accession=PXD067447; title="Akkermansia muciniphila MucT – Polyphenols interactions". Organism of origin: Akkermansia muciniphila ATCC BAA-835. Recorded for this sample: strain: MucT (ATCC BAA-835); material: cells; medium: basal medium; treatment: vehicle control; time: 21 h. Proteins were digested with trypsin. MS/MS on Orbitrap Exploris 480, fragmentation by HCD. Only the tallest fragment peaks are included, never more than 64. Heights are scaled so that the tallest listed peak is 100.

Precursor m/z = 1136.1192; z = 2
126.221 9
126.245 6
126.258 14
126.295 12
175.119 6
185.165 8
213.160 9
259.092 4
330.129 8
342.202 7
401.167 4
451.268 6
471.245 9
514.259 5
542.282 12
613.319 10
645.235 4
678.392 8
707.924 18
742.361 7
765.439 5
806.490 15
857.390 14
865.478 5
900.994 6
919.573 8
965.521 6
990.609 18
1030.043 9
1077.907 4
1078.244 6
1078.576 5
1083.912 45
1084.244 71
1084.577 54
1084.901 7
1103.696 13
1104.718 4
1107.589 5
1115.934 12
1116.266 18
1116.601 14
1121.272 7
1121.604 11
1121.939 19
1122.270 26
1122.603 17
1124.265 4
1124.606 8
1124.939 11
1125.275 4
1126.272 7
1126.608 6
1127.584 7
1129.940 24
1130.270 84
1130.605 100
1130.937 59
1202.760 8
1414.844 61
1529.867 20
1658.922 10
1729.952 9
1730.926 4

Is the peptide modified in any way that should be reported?
No modification to report.

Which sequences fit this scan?
LVEEAAEDPDVIAIKQVLYR [almost certain]

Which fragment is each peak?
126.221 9 unknown
126.245 6 unknown
126.258 14 unknown
126.295 12 unknown
175.119 6 y_1
185.165 8 a_2
213.160 9 b_2
259.092 4 unknown
330.129 8 EEA internal
342.202 7 b_3
401.167 4 EEAA internal
451.268 6 y_3
471.245 9 b_4
514.259 5 unknown
542.282 12 b_5
613.319 10 b_6
645.235 4 unknown
678.392 8 y_5
707.924 18 y_12^2
742.361 7 b_7
765.439 5 y_13^2
806.490 15 y_6
857.390 14 b_8
865.478 5 y_15^2
900.994 6 y_16^2
919.573 8 y_7
965.521 6 y_17^2
990.609 18 y_8
1030.043 9 y_18^2
1077.907 4 unknown
1078.244 6 unknown
1078.576 5 unknown
1083.912 45 unknown
1084.244 71 unknown
1084.577 54 unknown
1084.901 7 unknown
1103.696 13 y_9
1104.718 4 unknown
1107.589 5 unknown
1115.934 12 unknown
1116.266 18 unknown
1116.601 14 unknown
1121.272 7 unknown
1121.604 11 unknown
1121.939 19 unknown
1122.270 26 unknown
1122.603 17 unknown
1124.265 4 unknown
1124.606 8 unknown
1124.939 11 unknown
1125.275 4 unknown
1126.272 7 unknown
1126.608 6 unknown
1127.584 7 unknown
1129.940 24 unknown
1130.270 84 unknown
1130.605 100 unknown
1130.937 59 unknown
1202.760 8 y_10
1414.844 61 y_12
1529.867 20 y_13
1658.922 10 y_14
1729.952 9 y_15
1730.926 4 unknown

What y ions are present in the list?
y1, y3, y5, y6, y7, y8, y9, y10, y12, y13, y14, y15, y16, y17 and y18.

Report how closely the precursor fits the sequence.
With a calculated m/z of 1136.1152, the error comes to +3.5 ppm.

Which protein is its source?
Polyphosphate kinase (ppk, B2UQN5), residues 348 to 367.